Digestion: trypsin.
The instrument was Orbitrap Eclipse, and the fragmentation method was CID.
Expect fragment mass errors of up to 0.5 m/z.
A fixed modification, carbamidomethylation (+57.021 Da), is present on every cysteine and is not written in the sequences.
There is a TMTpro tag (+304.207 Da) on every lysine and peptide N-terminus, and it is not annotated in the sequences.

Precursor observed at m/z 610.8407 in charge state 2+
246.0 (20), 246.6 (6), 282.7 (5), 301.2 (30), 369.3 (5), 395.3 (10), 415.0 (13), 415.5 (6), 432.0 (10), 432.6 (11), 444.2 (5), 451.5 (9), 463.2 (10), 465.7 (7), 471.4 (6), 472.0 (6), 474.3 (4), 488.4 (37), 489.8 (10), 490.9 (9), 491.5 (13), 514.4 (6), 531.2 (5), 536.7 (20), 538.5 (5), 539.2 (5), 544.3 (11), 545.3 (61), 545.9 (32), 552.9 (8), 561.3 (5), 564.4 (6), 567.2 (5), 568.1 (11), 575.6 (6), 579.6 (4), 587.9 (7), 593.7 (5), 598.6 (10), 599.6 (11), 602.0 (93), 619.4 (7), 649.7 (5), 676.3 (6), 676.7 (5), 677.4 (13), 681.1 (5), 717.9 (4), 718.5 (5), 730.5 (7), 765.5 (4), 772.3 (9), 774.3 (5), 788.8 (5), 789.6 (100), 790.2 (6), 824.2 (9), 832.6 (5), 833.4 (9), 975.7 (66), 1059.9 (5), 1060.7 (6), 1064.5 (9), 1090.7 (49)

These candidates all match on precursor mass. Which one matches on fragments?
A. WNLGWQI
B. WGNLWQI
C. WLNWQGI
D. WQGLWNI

D fits best. Matching b and y ions: 3 for A, 2 for B, 3 for C and 10 for D.

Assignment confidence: 95%
Peaks accounted for: {"y_2": 246.0, "y_3": 432.0, "a_1": 463.2, "b_1": 491.5, "y_4": 545.3, "precursor-18^2": 602.0, "b_2": 619.4, "b_3": 676.3, "y_6": 730.5, "b_4": 789.6, "b_5": 975.7}